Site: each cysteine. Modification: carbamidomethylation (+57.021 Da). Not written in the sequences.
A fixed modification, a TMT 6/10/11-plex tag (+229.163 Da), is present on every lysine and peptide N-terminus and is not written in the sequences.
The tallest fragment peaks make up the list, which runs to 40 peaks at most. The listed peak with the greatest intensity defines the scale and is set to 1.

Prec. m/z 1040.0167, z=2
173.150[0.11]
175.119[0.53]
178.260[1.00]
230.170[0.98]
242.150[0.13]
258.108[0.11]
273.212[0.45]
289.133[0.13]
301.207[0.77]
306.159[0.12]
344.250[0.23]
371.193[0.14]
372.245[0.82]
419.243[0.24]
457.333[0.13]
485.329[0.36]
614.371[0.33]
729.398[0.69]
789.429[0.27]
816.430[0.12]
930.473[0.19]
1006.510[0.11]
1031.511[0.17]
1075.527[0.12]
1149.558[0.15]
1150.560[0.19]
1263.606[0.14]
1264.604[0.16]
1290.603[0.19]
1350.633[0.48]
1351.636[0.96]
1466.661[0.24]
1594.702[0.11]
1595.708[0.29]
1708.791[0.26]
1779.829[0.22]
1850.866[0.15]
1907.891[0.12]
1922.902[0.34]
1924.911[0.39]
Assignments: 175.12: y1, 230.17: intact tag, 242.15: LQ internal, 258.11: QE internal, 273.21: a1, 289.13: y2-NH3, 301.21: b1, 306.16: y2, 344.25: a2, 371.19: ELQ internal, 372.25: b2, 419.24: y3, 457.33: a3, 485.33: b3, 614.37: b4, 729.40: b5, 789.43: y6, 816.43: b6, 930.47: b7, 1031.51: p-NH3^2, 1149.56: y10, 1150.56: y10+i, 1263.61: y11, 1264.60: y11+i, 1290.60: b11, 1350.63: y12, 1594.70: y14
Putative peptide: AALEDSNGSSELQEIMR
Reliability: confident, 99%
Mods: only the fixed ones
Formula: C82[13C]4H144N23[15N]O33S
Matched intensity: 66%
Bond coverage: 11 of 16
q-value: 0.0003
Order taken from the database: G8-E11, L12-E14

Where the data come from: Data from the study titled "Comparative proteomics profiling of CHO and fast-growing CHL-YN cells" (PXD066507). The sample originates from Cricetulus griseus. The sample: tmt channels: CHO-K1-IgG cells, CHL-YN-IgG cells, lung tissue (triplicates); fraction: 23. Enzyme used for proteolysis: trypsin. For these measurements the instrument was Orbitrap Fusion Lumos and fragmentation was done by HCD.